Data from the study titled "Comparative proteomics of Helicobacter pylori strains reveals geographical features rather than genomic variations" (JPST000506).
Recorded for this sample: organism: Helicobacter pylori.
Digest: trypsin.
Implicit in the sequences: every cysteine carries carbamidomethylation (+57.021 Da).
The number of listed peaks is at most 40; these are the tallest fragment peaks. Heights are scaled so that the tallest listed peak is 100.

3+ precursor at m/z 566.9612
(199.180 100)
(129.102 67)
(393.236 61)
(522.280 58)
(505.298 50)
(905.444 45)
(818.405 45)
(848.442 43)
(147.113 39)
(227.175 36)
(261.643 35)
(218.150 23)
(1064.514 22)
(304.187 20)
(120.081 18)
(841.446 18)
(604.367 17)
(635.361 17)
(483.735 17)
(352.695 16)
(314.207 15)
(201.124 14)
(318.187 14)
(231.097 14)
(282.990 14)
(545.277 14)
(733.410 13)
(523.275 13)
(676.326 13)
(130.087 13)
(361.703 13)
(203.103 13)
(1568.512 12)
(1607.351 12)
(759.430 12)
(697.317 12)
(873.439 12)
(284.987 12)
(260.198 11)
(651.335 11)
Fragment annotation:
m/z 147.11: y1 +K
m/z 218.15: y2 +A
m/z 505.30: y5 +SSI
m/z 604.37: y6 +V
m/z 733.41: y7 +E
m/z 848.44: y8 +D
m/z 1064.51: y10 +SE
m/z 393.24: b3 +RVH
m/z 522.28: b4 +E
m/z 261.64: b4++
m/z 635.36: b5 +L
m/z 318.19: b5++
m/z 361.70: b6++ +S
m/z 483.74: b8++ +ED
m/z 129.10: y1-H2O
m/z 130.09: y1-NH3
m/z 201.12: y2-NH3
m/z 314.21: y3-NH3
m/z 352.70: b6-H2O++
Rank 1: RVHELSEDEVSSIAK, firm
Molecular formula: C71H119N21O27 | Calculated monoisotopic mass: 1697.8584 Da | Precursor error: +2.0 ppm | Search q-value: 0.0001 | Organism: Helicobacter pylori | Neutral mass: 1697.862 Da | Order taken from the database: R1-H3, S11-I13